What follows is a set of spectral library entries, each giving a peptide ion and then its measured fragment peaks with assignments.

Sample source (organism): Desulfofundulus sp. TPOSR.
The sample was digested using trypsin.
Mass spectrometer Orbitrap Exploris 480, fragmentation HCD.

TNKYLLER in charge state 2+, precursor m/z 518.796
Peak: 102.0553 / 2 E immonium, Peak: 110.0719 / 3, Peak: 113.0349 / 3, Peak: 129.0663 / 9, Peak: 129.1028 / 46, Peak: 136.0766 / 3 Y immonium, Peak: 143.0823 / 2, Peak: 147.1135 / 3, Peak: 171.0774 / 3, Peak: 173.0929 / 2,
Peak: 175.1195 / 17 y1, Peak: 181.0630 / 2, Peak: 188.1033 / 3 a2, Peak: 193.0977 / 6, Peak: 198.0883 / 2 b2-18, Peak: 199.0720 / 4 b2-17, Peak: 209.0930 / 3, Peak: 215.1398 / 2, Peak: 216.0993 / 15 b2, Peak: 221.0927 / 5,
Peak: 226.1196 / 17, Peak: 240.1343 / 2, Peak: 243.1462 / 5 int NK, Peak: 258.1462 / 6, Peak: 304.1639 / 6 y2, Peak: 309.1564 / 5, Peak: 326.1841 / 3 b3-18, Peak: 327.1672 / 9 b3-17, Peak: 334.1773 / 5, Peak: 344.1944 / 4 b3,
Peak: 387.2052 / 2, Peak: 402.7365 / 6 y6-17^2, Peak: 408.7521 / 2, Peak: 411.2491 / 18 y6^2, Peak: 416.2415 / 3, Peak: 417.2469 / 16 y3, Peak: 442.2334 / 5, Peak: 450.7559 / 2, Peak: 451.7585 / 4, Peak: 459.7604 / 4 y7-17^2,
Peak: 462.2374 / 2, Peak: 467.7595 / 3, Peak: 468.2690 / 10 y7^2, Peak: 472.2234 / 3, Peak: 473.7557 / 9, Peak: 479.2642 / 2 a4, Peak: 489.2721 / 4, Peak: 490.2293 / 5 b4-17, Peak: 496.7810 / 3, Peak: 501.2789 / 8,
Peak: 507.2576 / 8 b4, Peak: 509.7915 / 4 parent-18^2, Peak: 510.2816 / 24 parent-17^2, Peak: 530.3321 / 50 y4, Peak: 590.3304 / 12, Peak: 620.3448 / 2 b5, Peak: 676.3684 / 2 y5-17, Peak: 693.3958 / 100 y5, Peak: 703.4091 / 11, Peak: 795.4434 / 2,
Peak: 816.4960 / 4, Peak: 821.4915 / 41 y6, Peak: 935.5324 / 4 y7, Peak: 946.5071 / 7
Conf.: confident

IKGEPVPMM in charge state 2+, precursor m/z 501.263
Peak: 102.0555 / 8 E immonium, Peak: 104.0534 / 47 M immonium, Peak: 115.0871 / 6, Peak: 120.0816 / 17, Peak: 126.0555 / 5, Peak: 129.1029 / 51, Peak: 133.0328 / 13, Peak: 136.0766 / 15, Peak: 150.0591 / 48 y1, Peak: 153.1038 / 14,
Peak: 159.1136 / 6, Peak: 169.1343 / 9, Peak: 171.0780 / 7, Peak: 189.0885 / 18, Peak: 197.1298 / 6, Peak: 201.0698 / 9, Peak: 201.1061 / 37, Peak: 215.1416 / 6, Peak: 217.0836 / 9, Peak: 221.1296 / 6,
Peak: 227.1027 / 7, Peak: 229.0674 / 7, Peak: 229.1022 / 50, Peak: 233.1667 / 6, Peak: 242.1884 / 8 b2, Peak: 246.0920 / 8, Peak: 281.1002 / 20 y2, Peak: 284.1264 / 7 int GEP, Peak: 298.6952 / 7, Peak: 311.6836 / 12,
Peak: 322.6644 / 11, Peak: 343.1625 / 14, Peak: 347.2216 / 11, Peak: 353.2215 / 11, Peak: 361.2178 / 14 b7^2, Peak: 371.1921 / 32, Peak: 378.1533 / 83 y3, Peak: 378.7181 / 32, Peak: 383.1959 / 7 int GEPV, Peak: 408.2286 / 9,
Peak: 428.2541 / 16 b4, Peak: 438.3064 / 5, Peak: 482.3012 / 5, Peak: 511.2914 / 15, Peak: 525.3029 / 12 b5, Peak: 530.3315 / 16, Peak: 539.2840 / 19, Peak: 585.8268 / 7, Peak: 586.3234 / 8, Peak: 596.3817 / 18 a6,
Peak: 624.3739 / 100 b6, Peak: 628.3521 / 6, Peak: 642.8696 / 16, Peak: 643.3632 / 8, Peak: 644.3231 / 15, Peak: 659.3857 / 10, Peak: 741.3751 / 17, Peak: 756.4286 / 61, Peak: 757.4454 / 22, Peak: 806.5047 / 7,
Peak: 815.4554 / 11, Peak: 852.4660 / 16 b8, Peak: 870.4720 / 8, Peak: 970.5663 / 8
Conf.: confident

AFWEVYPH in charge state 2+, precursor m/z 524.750
Peak: 100.6202 / 3, Peak: 110.0721 / 10 H immonium, Peak: 120.0815 / 64 F immonium, Peak: 129.1038 / 4, Peak: 130.0658 / 6, Peak: 132.0821 / 8, Peak: 136.0773 / 3 Y immonium, Peak: 156.0774 / 41 y1, Peak: 156.0913 / 3, Peak: 157.1352 / 3,
Peak: 159.0926 / 79 W immonium, Peak: 167.1280 / 2, Peak: 170.0608 / 14, Peak: 170.0934 / 3, Peak: 175.0881 / 5, Peak: 191.1189 / 64 a2, Peak: 216.1041 / 3, Peak: 219.1147 / 12 b2, Peak: 235.1204 / 26 y2-18, Peak: 253.1309 / 100 y2,
Peak: 274.2323 / 3, Peak: 288.1367 / 6 int WE-28, Peak: 299.1053 / 7, Peak: 306.1624 / 5 int FW-28, Peak: 316.1307 / 15 int WE, Peak: 334.1576 / 5 int FW, Peak: 398.1803 / 7, Peak: 407.1222 / 4, Peak: 407.1846 / 31, Peak: 415.1988 / 9 int WEV,
Peak: 416.1984 / 16 y3, Peak: 446.7540 / 3, Peak: 515.2644 / 16 y4, Peak: 609.1269 / 3, Peak: 626.2963 / 15 y5-18, Peak: 644.3035 / 23 y5, Peak: 645.3155 / 6, Peak: 680.8985 / 3, Peak: 749.8591 / 3, Peak: 755.3785 / 3,
Peak: 769.5842 / 3, Peak: 778.3455 / 3, Peak: 804.4997 / 3, Peak: 830.3917 / 18 y6, Peak: 841.5154 / 3
Conf.: confident

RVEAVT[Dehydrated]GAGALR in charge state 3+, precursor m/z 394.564
Peak: 101.0715 / 7, Peak: 102.0557 / 12 E immonium, Peak: 104.0531 / 27, Peak: 110.0716 / 18, Peak: 112.0870 / 14 R-17 immonium, Peak: 120.0816 / 12, Peak: 127.0873 / 12, Peak: 129.0666 / 8, Peak: 129.1026 / 100, Peak: 130.0870 / 11,
Peak: 136.0761 / 9, Peak: 143.1191 / 7, Peak: 147.1136 / 18, Peak: 166.1149 / 12, Peak: 175.1194 / 45 y1, Peak: 197.1302 / 13, Peak: 215.1398 / 14, Peak: 271.0754 / 19, Peak: 274.1749 / 7, Peak: 275.2083 / 7,
Peak: 285.6722 / 7, Peak: 288.2047 / 12 y2, Peak: 305.6861 / 9, Peak: 324.6661 / 7, Peak: 334.1989 / 89, Peak: 348.1967 / 47 b7^2, Peak: 359.2418 / 8 y3, Peak: 375.6882 / 7, Peak: 383.7159 / 7 b8^2, Peak: 385.2185 / 33 b3,
Peak: 385.7016 / 9, Peak: 386.2303 / 64, Peak: 388.8918 / 7 parent-17^3, Peak: 400.1198 / 8, Peak: 401.7008 / 20, Peak: 412.2285 / 7 b9^2, Peak: 416.2627 / 83 y4, Peak: 419.2412 / 68, Peak: 428.2645 / 15 a4, Peak: 431.9905 / 7,
Peak: 442.4443 / 7, Peak: 442.6450 / 7, Peak: 444.2484 / 11, Peak: 445.5793 / 7, Peak: 456.2587 / 63 b4, Peak: 478.2667 / 10, Peak: 484.2677 / 9, Peak: 487.2993 / 43 y5, Peak: 509.2774 / 8, Peak: 513.2045 / 8,
Peak: 527.3314 / 13 a5, Peak: 544.3202 / 13 y6, Peak: 547.3404 / 18, Peak: 555.3252 / 20 b5, Peak: 560.3259 / 14, Peak: 565.2894 / 7, Peak: 610.3627 / 8, Peak: 611.3353 / 9, Peak: 612.3481 / 7, Peak: 613.3097 / 9,
Peak: 627.3560 / 15 y7, Peak: 628.3682 / 20, Peak: 655.3552 / 24, Peak: 695.3855 / 12 b7
Conf.: probable